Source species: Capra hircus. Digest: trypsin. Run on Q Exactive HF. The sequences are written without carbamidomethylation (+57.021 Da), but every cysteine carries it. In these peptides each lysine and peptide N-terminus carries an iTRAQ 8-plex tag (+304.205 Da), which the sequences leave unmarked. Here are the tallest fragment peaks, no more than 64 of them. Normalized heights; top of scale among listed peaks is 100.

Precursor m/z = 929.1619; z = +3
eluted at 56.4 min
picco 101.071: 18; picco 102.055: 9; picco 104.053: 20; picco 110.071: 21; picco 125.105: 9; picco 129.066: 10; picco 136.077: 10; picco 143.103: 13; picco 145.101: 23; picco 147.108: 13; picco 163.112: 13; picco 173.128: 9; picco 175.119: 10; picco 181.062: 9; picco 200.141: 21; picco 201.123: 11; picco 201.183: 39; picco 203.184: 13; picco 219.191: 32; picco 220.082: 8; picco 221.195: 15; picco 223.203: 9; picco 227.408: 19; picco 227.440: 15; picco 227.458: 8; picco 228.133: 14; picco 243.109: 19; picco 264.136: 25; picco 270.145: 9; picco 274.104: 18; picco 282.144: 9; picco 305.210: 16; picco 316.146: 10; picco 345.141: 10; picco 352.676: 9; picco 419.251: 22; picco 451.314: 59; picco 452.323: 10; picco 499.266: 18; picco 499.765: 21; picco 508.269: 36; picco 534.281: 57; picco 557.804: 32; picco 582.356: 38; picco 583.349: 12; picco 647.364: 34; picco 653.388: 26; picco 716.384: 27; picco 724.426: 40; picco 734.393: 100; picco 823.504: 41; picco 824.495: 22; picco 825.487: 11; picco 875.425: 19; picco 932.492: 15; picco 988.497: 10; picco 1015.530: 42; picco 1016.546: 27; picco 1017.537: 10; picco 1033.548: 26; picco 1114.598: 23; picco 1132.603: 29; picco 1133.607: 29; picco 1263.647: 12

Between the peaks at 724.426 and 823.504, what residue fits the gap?
Gap of 99.078 observed, consistent with residue mass 99.068 for valine (V).

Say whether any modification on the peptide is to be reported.
The answer is no.

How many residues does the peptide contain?
It contains 21 residues.

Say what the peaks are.
451.314	y1
582.356	y2
653.388	y3
724.426	y4
823.504	y5
419.251	b1
534.281	b2
647.364	b3
734.393	b4
932.492	b6
1033.548	b7
1132.603	b8
1263.647	b9
1017.537	y17-H2O++
716.384	b4-H2O
1015.530	b7-H2O
1114.598	b8-H2O
129.066	internal GA
173.128	internal LS-CO
201.123	internal LS
228.133	internal NI
243.109	internal QN
274.104	internal SEG
316.146	internal DLS
101.071	imm. Q
102.055	imm. E
104.053	imm. M
305.210	tag ion
1133.607	b8 M+1

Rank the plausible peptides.
1. NDLSPTTVMSEGAQNIVAAMK - 0.99

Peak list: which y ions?
y1, y2, y3, y4 and y5.

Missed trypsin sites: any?
Count: 0.

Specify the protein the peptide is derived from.
Flavin reductase (NADPH) (BLVRB, A0A452FK08), residues 79 to 99.

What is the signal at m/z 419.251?
For m/z 419.251, the assignment is b1: the first residue (N), charge 1+.